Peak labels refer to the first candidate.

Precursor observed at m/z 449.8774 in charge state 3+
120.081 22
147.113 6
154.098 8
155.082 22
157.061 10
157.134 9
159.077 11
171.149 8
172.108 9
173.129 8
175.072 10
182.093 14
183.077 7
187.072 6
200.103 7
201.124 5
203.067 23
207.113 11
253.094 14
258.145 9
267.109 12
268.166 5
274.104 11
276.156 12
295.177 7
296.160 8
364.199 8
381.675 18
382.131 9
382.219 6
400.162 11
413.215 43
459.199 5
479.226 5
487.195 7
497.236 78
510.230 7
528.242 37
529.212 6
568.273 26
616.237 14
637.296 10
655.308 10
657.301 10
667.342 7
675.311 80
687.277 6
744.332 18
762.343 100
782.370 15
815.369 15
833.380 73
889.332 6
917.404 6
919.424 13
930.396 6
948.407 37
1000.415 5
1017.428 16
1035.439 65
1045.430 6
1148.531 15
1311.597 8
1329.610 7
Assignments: 147.113 is y1; 276.156 is y2; 413.215 is y3; 207.113 is y3^2; 528.242 is y4; 675.311 is y5; 762.343 is y6; 381.675 is y6^2; 833.380 is y7; 948.407 is y8; 1035.439 is y9; 1148.531 is y10; 200.103 is b2; 258.145 is y2-H2O; 510.230 is y4-H2O; 657.301 is y5-H2O; 744.332 is y6-H2O; 815.369 is y7-H2O; 930.396 is y8-H2O; 1017.428 is y9-H2O; 182.093 is b2-H2O; 183.077 is b2-NH3; 295.177 is b3-H2O; 296.160 is b3-NH3; 497.236 is b5-H2O; 568.273 is b6-H2O; 655.308 is b7-H2O; 917.404 is b9-H2O; 172.108 is a2; 159.077 is int AS; 173.129 is int LS-CO; 175.072 is int SD-CO; 187.072 is int DA; 201.124 is int LS; 203.067 is int SD; 253.094 is int DH; 267.109 is int HE; 274.104 is int SDA; 400.162 is int FDH; 487.195 is int SFDH; 120.081 is imm. F
Plausible peptides:
#1 QALSDASFDHEK (99%)
Calculated monoisotopic mass: 1346.6103 Da
Precursor mass error: +0.1 ppm
Bond coverage: 10 of 11
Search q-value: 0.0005
Source protein: T-complex protein 1 subunit beta (LOC113508363, A0A7E5X1U5)
Protein positions: 138-149
Protein's organism: Trichoplusia ni

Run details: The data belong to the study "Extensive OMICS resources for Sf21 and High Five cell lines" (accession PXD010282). Organisms in this study: Spodoptera frugiperda and Trichoplusia ni. Experimental condition: strain: High Five; material: cells; extract: tryptic peptides, high pH reversed-phase prefractionated; method: MaxQuant Andromeda peak list, HCD FTMS. Cleaved with trypsin. Fragment peaks have been charge-reduced to 1+ wherever their charge could be determined.